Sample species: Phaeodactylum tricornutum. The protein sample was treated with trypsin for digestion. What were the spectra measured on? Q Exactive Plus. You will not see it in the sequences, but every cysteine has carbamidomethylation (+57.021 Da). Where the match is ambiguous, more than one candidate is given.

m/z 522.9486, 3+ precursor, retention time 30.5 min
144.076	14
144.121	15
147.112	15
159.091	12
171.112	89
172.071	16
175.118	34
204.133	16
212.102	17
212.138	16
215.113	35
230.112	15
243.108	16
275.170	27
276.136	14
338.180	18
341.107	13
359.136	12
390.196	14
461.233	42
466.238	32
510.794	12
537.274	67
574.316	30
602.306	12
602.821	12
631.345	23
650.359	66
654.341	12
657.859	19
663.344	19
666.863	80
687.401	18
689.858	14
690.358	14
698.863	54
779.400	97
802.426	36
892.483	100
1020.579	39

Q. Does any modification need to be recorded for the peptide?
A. Yes. What should be reported: oxidation on M6.

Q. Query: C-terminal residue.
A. Arginine (R)

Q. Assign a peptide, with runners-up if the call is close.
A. {"AVAGTM(ox)KLELAQYR": "99%"}

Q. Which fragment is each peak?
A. 171.112 is b2 | 175.118 is y1 | 212.102 is internal AGT-H2O | 230.112 is internal AGT | 276.136 is internal M(ox)K | 338.180 is y2 | 466.238 is y3 | 510.794 is y8^2 | 537.274 is y4 | 631.345 is y11-CH4SO^2 | 650.359 is y5 | 654.341 is y11-H2O^2 | 663.344 is y11^2 | 666.863 is y12-CH4SO^2 | 689.858 is y12-H2O^2 | 690.358 is y12-H2O^2+i | 698.863 is y12^2 | 779.400 is y6 | 892.483 is y7 | 1020.579 is y8

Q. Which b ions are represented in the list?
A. b2.

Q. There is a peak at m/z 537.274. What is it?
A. The signal at m/z 537.274 corresponds to y4, namely the last 4 residues (AQYR), charge 1+.

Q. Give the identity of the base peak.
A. The ion observed at m/z 892.483 is y7. It represents the last 7 residues (LELAQYR), charge 1+.